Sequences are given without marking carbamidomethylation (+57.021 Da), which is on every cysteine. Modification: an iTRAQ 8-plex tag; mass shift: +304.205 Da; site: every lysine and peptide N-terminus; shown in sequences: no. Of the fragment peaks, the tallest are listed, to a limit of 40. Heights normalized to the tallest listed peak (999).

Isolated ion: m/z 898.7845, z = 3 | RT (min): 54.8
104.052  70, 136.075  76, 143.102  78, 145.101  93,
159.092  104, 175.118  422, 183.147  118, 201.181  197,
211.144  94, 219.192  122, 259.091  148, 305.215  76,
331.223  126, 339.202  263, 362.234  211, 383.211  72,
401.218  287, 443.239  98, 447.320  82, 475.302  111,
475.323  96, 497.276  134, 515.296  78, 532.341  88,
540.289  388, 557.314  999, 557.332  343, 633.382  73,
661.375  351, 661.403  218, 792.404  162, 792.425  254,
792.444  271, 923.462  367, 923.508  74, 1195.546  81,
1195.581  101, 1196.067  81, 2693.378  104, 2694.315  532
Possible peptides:
* GLGEMMPLQLWETTMDPERR	0.90
Formula: C109[13C]7H188N31[15N]O35S3
Monoisotopic mass: 2693.3282 Da
Precursor error: +1.3 ppm
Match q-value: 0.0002
Measured neutral mass: 2693.332 Da
Order taken from the database: P7-D16, P17-E18
Assigned peaks: [(104.052, "immonium M"), (159.092, "immonium W"), (175.118, "y1"), (211.144, "int PL"), (305.215, "cleaved tag"), (331.223, "y2"), (339.202, "int PLQ"), (362.234, "b1"), (443.239, "y3-NH3"), (447.320, "a2"), (475.323, "b2"), (532.341, "b3"), (540.289, "y4-NH3"), (557.314, "y4"), (633.382, "a4"), (661.375, "b4"), (792.425, "b5"), (923.462, "b6")]

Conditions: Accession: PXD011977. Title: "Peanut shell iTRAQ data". Sample species: Arachis hypogaea. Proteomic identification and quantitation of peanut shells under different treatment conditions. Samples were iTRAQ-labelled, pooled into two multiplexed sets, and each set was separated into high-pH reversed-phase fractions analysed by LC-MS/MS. Sample conditions: run type: fraction series; material: shell; extract: high-pH reversed-phase peptide fraction; itraq channels: mixed treatment conditions. The protein sample was treated with trypsin for digestion. The mass spectrometer used for acquisition was TripleTOF 5600.